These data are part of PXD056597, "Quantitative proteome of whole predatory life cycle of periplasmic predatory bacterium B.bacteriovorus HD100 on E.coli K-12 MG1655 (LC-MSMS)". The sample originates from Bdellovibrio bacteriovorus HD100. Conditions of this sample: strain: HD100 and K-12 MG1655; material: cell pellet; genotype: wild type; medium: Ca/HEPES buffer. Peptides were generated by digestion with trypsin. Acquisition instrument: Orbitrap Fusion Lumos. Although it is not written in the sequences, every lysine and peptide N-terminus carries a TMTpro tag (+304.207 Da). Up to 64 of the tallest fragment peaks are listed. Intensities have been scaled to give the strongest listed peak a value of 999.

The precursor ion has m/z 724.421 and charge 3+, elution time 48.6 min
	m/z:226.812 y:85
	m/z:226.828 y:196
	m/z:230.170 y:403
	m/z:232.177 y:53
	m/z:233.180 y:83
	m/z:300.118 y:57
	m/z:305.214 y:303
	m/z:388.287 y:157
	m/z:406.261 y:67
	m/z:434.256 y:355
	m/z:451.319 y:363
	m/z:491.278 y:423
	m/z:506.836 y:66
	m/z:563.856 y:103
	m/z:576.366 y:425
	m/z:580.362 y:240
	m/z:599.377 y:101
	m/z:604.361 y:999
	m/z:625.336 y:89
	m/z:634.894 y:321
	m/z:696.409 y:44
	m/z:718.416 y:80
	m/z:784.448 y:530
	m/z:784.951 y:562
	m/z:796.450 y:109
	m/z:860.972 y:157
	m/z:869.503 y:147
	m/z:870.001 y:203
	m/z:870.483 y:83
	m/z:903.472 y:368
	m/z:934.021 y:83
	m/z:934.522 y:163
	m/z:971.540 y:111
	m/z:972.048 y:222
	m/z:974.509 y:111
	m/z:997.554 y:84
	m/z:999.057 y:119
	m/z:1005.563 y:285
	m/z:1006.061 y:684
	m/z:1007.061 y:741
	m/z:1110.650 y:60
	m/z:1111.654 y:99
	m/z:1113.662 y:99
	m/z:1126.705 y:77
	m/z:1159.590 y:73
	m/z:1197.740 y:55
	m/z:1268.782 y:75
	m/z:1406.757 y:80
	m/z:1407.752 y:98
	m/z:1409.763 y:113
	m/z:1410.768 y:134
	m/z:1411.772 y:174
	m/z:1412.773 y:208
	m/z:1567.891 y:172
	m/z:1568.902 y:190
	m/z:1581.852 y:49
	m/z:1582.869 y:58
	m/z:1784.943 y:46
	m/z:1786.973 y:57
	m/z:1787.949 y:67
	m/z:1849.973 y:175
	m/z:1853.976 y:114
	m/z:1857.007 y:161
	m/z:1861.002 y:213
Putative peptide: EGLPSDAANKEK
Certainty: 99%
Competing matches: none in contention
Mods: only the fixed ones; Calculated mass: 2170.2415 Da; Intensity explained: 54%; Bond coverage: 9 of 11; Source protein: Chaperone protein HtpG (htpG, P61184); Position in protein: 378-389; Species: Bdellovibrio bacteriovorus; Neutral mass: 2170.241 Da; Order not shown by the fragments: P4-D6
Fragment ions: 451.319 (y1), 580.362 (y2), 506.836 (y3^2), 1126.705 (y4), 563.856 (y4^2), 1197.740 (y5), 599.377 (y5^2), 1268.782 (y6), 634.894 (y6^2), 1567.891 (y9), 784.448 (y9^2), 869.503 (y11^2), 434.256 (b1), 491.278 (b2), 604.361 (b3), 903.472 (b6), 974.509 (b7), 1159.590 (b9), 796.450 (b10^2), 860.972 (b11^2), 406.261 (a1), 576.366 (a3), 718.416 (p-H2O^3), 300.118 (int(PSD)), 305.214 (intact tag), 784.951 (y9^2+i), 870.001 (y11^2+i), 1568.902 (y9+i)